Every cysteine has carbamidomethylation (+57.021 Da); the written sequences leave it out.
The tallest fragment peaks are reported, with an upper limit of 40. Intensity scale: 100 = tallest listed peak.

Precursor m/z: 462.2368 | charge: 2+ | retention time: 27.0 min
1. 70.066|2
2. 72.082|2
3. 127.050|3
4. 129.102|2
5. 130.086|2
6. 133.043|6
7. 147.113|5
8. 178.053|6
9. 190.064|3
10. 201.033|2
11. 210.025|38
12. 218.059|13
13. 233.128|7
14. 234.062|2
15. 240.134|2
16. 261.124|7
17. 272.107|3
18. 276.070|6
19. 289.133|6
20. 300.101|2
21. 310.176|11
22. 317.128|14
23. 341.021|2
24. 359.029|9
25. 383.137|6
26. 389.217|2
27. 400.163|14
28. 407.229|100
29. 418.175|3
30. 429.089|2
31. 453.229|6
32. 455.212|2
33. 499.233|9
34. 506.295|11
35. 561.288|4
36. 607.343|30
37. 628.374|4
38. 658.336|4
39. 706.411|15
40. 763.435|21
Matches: {"CGVTVPYK": 0.99}
Mods: only the fixed ones
Theoretical neutral mass: 922.4582 Da
Precursor mass error: +0.9 ppm
Intensity explained: 75%
Order taken from the database: none
Ion assignments: 147.113 -> y1 +K, 310.176 -> y2 +Y, 407.229 -> y3 +P, 506.295 -> y4 +V, 607.343 -> y5 +T, 706.411 -> y6 +V, 763.435 -> y7 +G, 218.059 -> b2 +CG, 317.128 -> b3 +V, 418.175 -> b4 +T, 129.102 -> y1-H2O, 130.086 -> y1-NH3, 389.217 -> y3-H2O, 400.163 -> b4-H2O, 499.233 -> b5-H2O, 133.043 -> a1, 190.064 -> a2, 289.133 -> a3, 453.229 -> prec-H2O^2+, 233.128 -> internal PY-CO, 261.124 -> internal PY, 70.066 -> imm(P), 72.082 -> imm(V)

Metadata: Protease: trypsin. The spectra were recorded on Q Exactive.